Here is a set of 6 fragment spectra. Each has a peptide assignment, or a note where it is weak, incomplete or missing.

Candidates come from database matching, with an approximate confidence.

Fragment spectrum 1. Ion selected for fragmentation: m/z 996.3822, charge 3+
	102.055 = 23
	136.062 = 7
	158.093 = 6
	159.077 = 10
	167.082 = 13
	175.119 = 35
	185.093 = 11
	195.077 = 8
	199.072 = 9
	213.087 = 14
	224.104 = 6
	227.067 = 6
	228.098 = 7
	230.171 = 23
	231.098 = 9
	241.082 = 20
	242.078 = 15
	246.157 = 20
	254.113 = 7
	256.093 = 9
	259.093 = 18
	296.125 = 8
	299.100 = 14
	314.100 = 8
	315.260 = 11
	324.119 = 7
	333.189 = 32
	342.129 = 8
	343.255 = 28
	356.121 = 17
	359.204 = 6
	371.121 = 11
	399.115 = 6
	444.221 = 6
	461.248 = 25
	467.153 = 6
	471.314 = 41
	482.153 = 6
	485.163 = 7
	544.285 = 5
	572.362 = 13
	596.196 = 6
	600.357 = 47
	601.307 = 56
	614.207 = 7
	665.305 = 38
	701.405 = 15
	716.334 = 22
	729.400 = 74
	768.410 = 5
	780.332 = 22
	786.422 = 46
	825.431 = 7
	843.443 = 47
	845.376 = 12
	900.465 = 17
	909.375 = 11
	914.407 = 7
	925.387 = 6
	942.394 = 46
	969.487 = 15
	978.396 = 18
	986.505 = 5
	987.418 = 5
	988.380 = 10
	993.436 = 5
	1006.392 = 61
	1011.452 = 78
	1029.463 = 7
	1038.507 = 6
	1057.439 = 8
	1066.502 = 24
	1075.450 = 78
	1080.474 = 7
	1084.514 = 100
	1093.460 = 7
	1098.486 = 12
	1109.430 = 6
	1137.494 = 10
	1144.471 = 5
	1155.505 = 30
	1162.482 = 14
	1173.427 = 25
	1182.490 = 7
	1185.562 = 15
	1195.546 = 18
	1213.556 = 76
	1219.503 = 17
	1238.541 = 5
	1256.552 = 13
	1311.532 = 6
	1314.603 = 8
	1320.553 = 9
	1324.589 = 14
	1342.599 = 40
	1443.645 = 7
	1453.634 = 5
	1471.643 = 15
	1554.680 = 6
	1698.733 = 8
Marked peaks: 175.119 = y1; 246.157 = y2; 333.189 = y3; 461.248 = y4; 665.305 = y6; 780.332 = y7; 909.375 = y8; 1173.427 = y10; 343.255 = b1; 471.314 = b2; 600.357 = b3; 729.400 = b4; 786.422 = b5; 843.443 = b6; 900.465 = b7; 1182.490 = b9; 1311.532 = b10; 158.093 = y1-NH3; 444.221 = y4-NH3; 544.285 = y5-CH4SO; 601.307 = y6-CH4SO; 716.334 = y7-CH4SO; 845.376 = y8-CH4SO; 978.396 = y9-H3PO4; 1075.450 = y10-H3PO4; 1109.430 = y10-CH4SO; 1162.482 = y11-H3PO4; 1219.503 = y12-H3PO4; 1320.553 = y13-H3PO4; 768.410 = b5-H2O; 825.431 = b6-H2O; 969.487 = b8-H3PO4; 1084.514 = b9-H3PO4; 1213.556 = b10-H3PO4; 1342.599 = b11-H3PO4; 1471.643 = b12-H3PO4; 315.260 = a1; 572.362 = a3; 701.405 = a4; 159.077 = int. TG; 167.082 = int. SP-H2O; 185.093 = int. SP; 213.087 = int. ET-H2O; 231.098 = int. ET; 241.082 = int. EE-H2O; 259.093 = int. EE; 102.055 = imm(E); 230.171 = whole tag
Ranking:
* [TMT6plex]-LQEEGGGS[Phospho]DEEETGSPS[Phospho]EDGM[Oxidation]QSAR: 95%
Molecular formula: C107[13C]4H178N31[15N]O58P2S; Order not shown by the fragments: S8-D9, E11-S15, P16-S17, G20-M21

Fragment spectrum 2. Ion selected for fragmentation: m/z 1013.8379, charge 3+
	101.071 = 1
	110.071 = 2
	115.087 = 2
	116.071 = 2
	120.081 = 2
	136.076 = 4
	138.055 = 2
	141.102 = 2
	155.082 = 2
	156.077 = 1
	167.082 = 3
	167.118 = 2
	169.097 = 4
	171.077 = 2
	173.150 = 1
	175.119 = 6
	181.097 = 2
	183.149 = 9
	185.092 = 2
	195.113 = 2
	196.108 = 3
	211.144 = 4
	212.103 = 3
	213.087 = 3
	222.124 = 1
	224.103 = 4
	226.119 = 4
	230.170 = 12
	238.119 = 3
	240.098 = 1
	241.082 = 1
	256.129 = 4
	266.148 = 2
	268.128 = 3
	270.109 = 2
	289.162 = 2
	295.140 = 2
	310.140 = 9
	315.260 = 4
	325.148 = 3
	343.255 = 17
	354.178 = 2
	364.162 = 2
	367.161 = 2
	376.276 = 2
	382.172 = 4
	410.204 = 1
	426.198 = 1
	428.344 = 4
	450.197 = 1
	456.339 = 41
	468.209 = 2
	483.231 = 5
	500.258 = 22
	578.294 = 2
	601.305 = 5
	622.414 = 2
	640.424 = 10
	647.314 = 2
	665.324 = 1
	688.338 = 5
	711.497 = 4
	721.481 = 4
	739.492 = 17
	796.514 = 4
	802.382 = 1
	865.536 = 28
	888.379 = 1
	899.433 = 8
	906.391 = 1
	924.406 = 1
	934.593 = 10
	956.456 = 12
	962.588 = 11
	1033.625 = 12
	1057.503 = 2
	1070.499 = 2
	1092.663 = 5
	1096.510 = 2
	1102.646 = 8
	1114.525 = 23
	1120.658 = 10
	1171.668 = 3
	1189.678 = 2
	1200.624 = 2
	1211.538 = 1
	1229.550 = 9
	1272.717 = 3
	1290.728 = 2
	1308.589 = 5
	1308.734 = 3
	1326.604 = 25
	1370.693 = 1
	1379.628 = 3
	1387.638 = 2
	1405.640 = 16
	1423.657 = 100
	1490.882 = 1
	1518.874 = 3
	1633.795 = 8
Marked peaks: 175.119 = y1; 289.162 = y2; 500.258 = y4; 601.305 = y5; 688.338 = y6; 802.382 = y7; 899.433 = y8; 956.456 = y9; 1057.503 = y10; 1114.525 = y11; 1229.550 = y12; 1326.604 = y13; 1423.657 = y14; 1633.795 = y16; 343.255 = b1; 456.339 = b2; 640.424 = b4; 739.492 = b5; 796.514 = b6; 483.231 = y4-NH3; 1096.510 = y11-H2O; 1211.538 = y12-H2O; 1308.589 = y13-H2O; 1405.640 = y14-H2O; 622.414 = b4-H2O; 721.481 = b5-H2O; 865.536 = b7-H3PO4; 962.588 = b8-H3PO4; 1033.625 = b9-H3PO4; 1120.658 = b10-H3PO4; 1200.624 = b10-H2O; 1308.734 = b12-H3PO4; 1518.874 = b14-H3PO4; 315.260 = a1; 428.344 = a2; 711.497 = a5; 141.102 = int. PA-CO; 155.082 = int. GP; 167.082 = int. PS-H2O; 167.118 = int. PP-CO; 169.097 = int. PA; 183.149 = int. IP-CO; 185.092 = int. PS; 195.113 = int. PP; 211.144 = int. IP; 212.103 = int. PN; 213.087 = int. PD; 238.119 = int. PAS-H2O; 256.129 = int. PAS; 270.109 = int. PDG; 310.140 = int. PPD; 367.161 = int. PPDG; 468.209 = int. PPDGT; 230.170 = whole tag
Ranking:
* [TMT6plex]-LIPSVGS[Phospho]PASSTPLPPDGTGPNSTPNNR: 99%
Molecular formula: C124[13C]4H209N35[15N]O47P; Order not shown by the fragments: P3-S4, S7-T12, P13-L14, P25-N26

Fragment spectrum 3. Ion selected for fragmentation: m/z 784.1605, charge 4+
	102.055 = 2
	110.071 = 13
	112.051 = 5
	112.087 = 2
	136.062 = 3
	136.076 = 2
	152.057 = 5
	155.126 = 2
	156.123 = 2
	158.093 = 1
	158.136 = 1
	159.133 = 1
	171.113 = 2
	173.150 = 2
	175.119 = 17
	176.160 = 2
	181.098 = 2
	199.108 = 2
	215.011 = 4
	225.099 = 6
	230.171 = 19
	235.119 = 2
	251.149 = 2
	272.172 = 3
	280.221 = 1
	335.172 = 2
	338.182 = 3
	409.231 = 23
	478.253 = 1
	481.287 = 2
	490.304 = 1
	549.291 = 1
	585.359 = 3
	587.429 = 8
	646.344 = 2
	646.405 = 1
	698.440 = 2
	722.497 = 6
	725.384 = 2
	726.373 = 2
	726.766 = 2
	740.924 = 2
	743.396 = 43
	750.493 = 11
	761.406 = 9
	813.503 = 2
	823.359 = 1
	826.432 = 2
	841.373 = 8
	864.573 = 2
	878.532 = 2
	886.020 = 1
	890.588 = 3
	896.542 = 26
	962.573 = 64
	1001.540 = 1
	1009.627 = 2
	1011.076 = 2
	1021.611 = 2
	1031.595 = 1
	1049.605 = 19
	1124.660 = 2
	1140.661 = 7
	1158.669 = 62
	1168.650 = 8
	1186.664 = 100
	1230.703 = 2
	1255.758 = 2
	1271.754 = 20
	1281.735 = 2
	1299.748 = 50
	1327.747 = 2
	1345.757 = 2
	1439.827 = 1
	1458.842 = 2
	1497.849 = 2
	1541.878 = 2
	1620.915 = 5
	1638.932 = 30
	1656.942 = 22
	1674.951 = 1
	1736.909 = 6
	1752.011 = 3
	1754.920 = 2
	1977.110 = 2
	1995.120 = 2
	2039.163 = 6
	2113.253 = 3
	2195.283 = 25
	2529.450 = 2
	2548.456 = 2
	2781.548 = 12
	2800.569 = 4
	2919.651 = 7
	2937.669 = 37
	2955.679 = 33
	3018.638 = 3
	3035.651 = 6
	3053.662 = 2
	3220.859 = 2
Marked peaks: 175.119 = y1; 409.231 = y3; 841.373 = y7; 587.429 = b1; 750.493 = b2; 962.573 = b4; 1049.605 = b5; 1186.664 = b6; 1299.748 = b7; 158.093 = y1-NH3; 478.253 = y4-H3PO4; 549.291 = y5-H3PO4; 646.344 = y6-H3PO4; 743.396 = y7-H3PO4; 823.359 = y7-H2O; 1345.757 = y11-H3PO4; 1458.842 = y12-H3PO4; 1736.909 = y14-H3PO4; 1031.595 = b5-H2O; 1168.650 = b6-H2O; 1281.735 = b7-H2O; 2195.283 = b14-H3PO4; 722.497 = a2; 1021.611 = a5; 1158.669 = a6; 1271.754 = a7; 171.113 = int. LG; 181.098 = int. TP-H2O; 199.108 = int. TP; 225.099 = int. SH; 235.119 = int. PH; 251.149 = int. HL; 338.182 = int. SHL; 110.071 = imm(H); 112.087 = imm(R-NH3); 136.076 = imm(Y); 230.171 = whole tag
Ranking:
* [TMT6plex]-K[TMT6plex]YPDSHLPT[Phospho]LGSK[TMT6plex]TPPAS[Phospho]PHR: 55%
* [TMT6plex]-K[TMT6plex]YPDSHLPTLGSK[TMT6plex]T[Phospho]PPAS[Phospho]PHR: 40%

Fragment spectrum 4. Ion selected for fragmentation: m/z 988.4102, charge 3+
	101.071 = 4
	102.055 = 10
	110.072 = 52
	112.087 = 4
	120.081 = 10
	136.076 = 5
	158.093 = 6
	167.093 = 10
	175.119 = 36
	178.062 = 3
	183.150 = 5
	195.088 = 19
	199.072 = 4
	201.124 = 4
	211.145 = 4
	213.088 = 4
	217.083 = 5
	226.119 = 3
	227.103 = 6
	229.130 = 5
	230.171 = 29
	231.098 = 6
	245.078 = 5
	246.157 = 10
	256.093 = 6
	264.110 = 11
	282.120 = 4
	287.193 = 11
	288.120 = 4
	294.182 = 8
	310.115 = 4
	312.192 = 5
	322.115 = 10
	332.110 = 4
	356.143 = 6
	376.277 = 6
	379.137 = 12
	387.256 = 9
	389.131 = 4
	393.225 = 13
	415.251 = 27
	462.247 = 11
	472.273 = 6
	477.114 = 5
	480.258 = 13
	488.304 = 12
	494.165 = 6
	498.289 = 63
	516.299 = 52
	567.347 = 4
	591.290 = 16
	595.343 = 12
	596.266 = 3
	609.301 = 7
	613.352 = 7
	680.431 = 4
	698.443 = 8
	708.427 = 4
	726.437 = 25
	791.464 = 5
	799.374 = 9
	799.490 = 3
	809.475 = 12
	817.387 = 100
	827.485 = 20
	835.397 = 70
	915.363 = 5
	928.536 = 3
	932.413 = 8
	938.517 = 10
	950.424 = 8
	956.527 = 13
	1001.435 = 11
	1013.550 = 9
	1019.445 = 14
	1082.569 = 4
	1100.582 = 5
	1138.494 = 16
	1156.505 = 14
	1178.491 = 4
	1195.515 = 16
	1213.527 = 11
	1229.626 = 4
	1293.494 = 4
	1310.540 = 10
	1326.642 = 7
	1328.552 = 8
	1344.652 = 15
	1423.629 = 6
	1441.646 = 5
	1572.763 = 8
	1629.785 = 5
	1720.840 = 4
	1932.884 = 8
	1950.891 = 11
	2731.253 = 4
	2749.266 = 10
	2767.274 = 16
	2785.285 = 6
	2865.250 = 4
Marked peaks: 175.119 = y1; 246.157 = y2; 393.225 = y3; 480.258 = y4; 609.301 = y5; 835.397 = y7; 950.424 = y8; 287.193 = b1; 415.251 = b2; 516.299 = b3; 613.352 = b4; 726.437 = b5; 827.485 = b6; 956.527 = b7; 1013.550 = b8; 158.093 = y1-NH3; 229.130 = y2-NH3; 462.247 = y4-H2O; 591.290 = y5-H2O; 817.387 = y7-H2O; 932.413 = y8-H2O; 1019.445 = y9-H3PO4; 1156.505 = y10-H3PO4; 1213.527 = y11-H3PO4; 1293.494 = y11-H2O; 1328.552 = y12-H3PO4; 1441.646 = y13-H3PO4; 498.289 = b3-H2O; 595.343 = b4-H2O; 708.427 = b5-H2O; 809.475 = b6-H2O; 938.517 = b7-H2O; 1082.569 = b9-H3PO4; 1326.642 = b11-H3PO4; 387.256 = a2; 488.304 = a3; 698.443 = a5; 799.490 = a6; 928.536 = a7; 167.093 = int. GH-CO; 183.150 = int. PL-CO; 195.088 = int. GH; 199.072 = int. ES-H2O; 211.145 = int. PL; 213.088 = int. DP; 217.083 = int. ES; 227.103 = int. PE; 231.098 = int. TE; 245.078 = int. ED; 288.120 = int. TEG; 294.182 = int. TPL-H2O; 310.115 = int. DGH; 312.192 = int. TPL; 477.114 = int. DGHS[Phospho]; 101.071 = imm(Q); 102.055 = imm(E); 110.072 = imm(H); 112.087 = imm(R-NH3); 120.081 = imm(F); 230.171 = whole tag
Ranking:
* [TMT6plex]-GQTPLTEGS[Phospho]EDLDGHS[Phospho]DPEESFAR: 98%
Molecular formula: C114[13C]4H182N31[15N]O53P2; Order not shown by the fragments: S9-S16, P18-E19

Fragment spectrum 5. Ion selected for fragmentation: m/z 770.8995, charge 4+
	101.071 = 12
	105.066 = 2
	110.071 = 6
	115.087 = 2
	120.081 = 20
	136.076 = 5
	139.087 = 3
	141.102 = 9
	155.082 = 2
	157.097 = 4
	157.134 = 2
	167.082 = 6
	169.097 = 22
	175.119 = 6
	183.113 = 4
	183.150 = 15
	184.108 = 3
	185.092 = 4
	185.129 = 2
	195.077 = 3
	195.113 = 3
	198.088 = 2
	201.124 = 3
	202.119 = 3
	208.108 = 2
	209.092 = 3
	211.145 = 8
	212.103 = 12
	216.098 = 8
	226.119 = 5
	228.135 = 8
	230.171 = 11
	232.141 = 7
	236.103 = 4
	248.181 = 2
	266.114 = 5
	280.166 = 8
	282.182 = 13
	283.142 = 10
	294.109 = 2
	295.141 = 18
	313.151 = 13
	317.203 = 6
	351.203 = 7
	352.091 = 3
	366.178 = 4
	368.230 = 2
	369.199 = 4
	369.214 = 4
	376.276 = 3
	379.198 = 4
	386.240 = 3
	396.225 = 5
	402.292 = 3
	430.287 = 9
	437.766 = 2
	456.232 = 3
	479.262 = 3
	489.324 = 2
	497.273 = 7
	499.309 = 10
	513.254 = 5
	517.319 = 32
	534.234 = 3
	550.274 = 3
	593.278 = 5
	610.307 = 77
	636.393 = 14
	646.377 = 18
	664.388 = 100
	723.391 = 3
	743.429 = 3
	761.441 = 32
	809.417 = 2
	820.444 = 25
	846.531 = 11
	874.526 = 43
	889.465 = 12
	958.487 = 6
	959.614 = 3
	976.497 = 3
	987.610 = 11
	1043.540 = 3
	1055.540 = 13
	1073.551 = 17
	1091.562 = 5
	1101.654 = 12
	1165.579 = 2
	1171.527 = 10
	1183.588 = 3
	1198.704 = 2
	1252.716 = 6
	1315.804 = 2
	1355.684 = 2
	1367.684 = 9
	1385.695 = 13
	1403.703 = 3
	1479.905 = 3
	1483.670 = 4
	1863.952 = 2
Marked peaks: 175.119 = y1; 232.141 = y2; 369.199 = y3; 456.232 = y4; 513.254 = y5; 610.307 = y6; 723.391 = y7; 820.444 = y8; 1171.527 = y11; 1483.670 = y14; 317.203 = b1; 430.287 = b2; 517.319 = b3; 664.388 = b4; 761.441 = b5; 874.526 = b6; 987.610 = b7; 1101.654 = b8; 1198.704 = b9; 593.278 = y6-NH3; 889.465 = y9-H3PO4; 976.497 = y10-H3PO4; 1073.551 = y11-H3PO4; 1385.695 = y14-H3PO4; 499.309 = b3-H2O; 646.377 = b4-H2O; 743.429 = b5-H2O; 1252.716 = b10-NH3; 402.292 = a2; 489.324 = a3; 636.393 = a4; 846.531 = a6; 959.614 = a7; 141.102 = int. PA-CO; 155.082 = int. PG; 157.097 = int. PS-CO; 157.134 = int. AL-CO; 167.082 = int. PS-H2O; 169.097 = int. PA; 183.113 = int. LS-H2O; 183.150 = int. PI-CO; 184.108 = int. NP-CO; 185.092 = int. PS; 185.129 = int. AL; 198.088 = int. SQ-H2O; 201.124 = int. LS; 211.145 = int. PI; 212.103 = int. NP; 216.098 = int. SQ; 226.119 = int. QP; 228.135 = int. LN; 282.182 = int. PAL; 283.142 = int. NPA; 295.141 = int. SQP-H2O; 313.151 = int. SQP; 352.091 = int. PSS[Phospho]; 369.214 = int. PALS; 396.225 = int. LNPA; 497.273 = int. PALSQ; 101.071 = imm(Q); 110.071 = imm(H); 120.081 = imm(F); 230.171 = whole tag
Ranking:
* [TMT6plex]-SLSFPILNPALSQPSQPSS[Phospho]PLPGSHGR: 95%
Molecular formula: C131[13C]4H216N36[15N]O43P; Order not shown by the fragments: A10-Q13, P14-Q16, P17-S19

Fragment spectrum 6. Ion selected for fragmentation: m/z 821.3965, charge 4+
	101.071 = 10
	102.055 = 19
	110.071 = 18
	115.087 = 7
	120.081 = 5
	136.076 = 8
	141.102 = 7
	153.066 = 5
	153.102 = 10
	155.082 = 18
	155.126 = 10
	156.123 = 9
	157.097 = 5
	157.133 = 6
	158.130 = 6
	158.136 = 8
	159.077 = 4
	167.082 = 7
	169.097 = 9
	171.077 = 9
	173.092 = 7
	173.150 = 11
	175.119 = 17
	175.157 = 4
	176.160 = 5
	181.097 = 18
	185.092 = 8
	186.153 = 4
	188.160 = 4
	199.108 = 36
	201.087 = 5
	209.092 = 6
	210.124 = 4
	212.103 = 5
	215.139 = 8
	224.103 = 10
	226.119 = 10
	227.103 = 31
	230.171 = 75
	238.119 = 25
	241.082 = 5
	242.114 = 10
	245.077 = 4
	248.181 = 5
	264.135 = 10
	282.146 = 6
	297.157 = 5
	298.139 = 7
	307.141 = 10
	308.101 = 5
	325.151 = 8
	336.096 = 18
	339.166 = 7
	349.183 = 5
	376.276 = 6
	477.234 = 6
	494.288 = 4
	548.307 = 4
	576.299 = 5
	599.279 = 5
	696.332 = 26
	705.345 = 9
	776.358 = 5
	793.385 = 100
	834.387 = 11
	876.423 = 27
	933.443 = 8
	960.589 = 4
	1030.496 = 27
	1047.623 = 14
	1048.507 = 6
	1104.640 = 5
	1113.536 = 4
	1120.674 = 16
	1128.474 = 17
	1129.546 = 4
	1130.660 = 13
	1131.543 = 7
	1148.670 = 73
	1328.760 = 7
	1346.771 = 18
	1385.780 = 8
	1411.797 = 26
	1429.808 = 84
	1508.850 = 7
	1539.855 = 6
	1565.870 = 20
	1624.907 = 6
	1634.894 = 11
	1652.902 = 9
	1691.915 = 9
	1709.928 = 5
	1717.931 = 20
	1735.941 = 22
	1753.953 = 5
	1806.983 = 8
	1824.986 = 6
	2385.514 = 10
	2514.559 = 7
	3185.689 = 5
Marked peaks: 175.119 = y1; 349.183 = y3; 599.279 = y5; 696.332 = y6; 793.385 = y7; 1128.474 = y10; 960.589 = b6; 1047.623 = b7; 1148.670 = b8; 1346.771 = b10; 776.358 = y7-NH3; 876.423 = y8-H3PO4; 933.443 = y9-H3PO4; 1030.496 = y10-H3PO4; 1131.543 = y11-H3PO4; 1130.660 = b8-H2O; 1328.760 = b10-H2O; 1429.808 = b11-H3PO4; 1120.674 = a8; 224.103 = int. PGS-H2O; 242.114 = int. PGS; 264.135 = int. PPS-H2O; 282.146 = int. PPS; 336.096 = int. T[Phospho]PG; 136.076 = imm(Y); 230.171 = whole tag
Ranking:
* [TMT6plex]-AGK[TMT6plex]SGTSTPTT[Phospho]PGSTAITPGT[Phospho]PPSYSSR: 45%
* [TMT6plex]-AGK[TMT6plex]SGTSTPTTPGS[Phospho]TAITPGT[Phospho]PPSYSSR: 20%
* [TMT6plex]-AGK[TMT6plex]SGTSTPTTPGST[Phospho]AITPGT[Phospho]PPSYSSR: 20%
* [TMT6plex]-AGK[TMT6plex]SGTSTPTTPGSTAIT[Phospho]PGT[Phospho]PPSYSSR: 10%

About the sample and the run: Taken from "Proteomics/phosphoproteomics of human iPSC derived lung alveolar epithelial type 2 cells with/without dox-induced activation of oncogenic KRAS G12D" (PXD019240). The specimen is from Homo sapiens. Digest: trypsin. The mass spectrometer used for acquisition was Q Exactive HF-X. Fragments with a clear isotope pattern were recalculated as singly charged ions.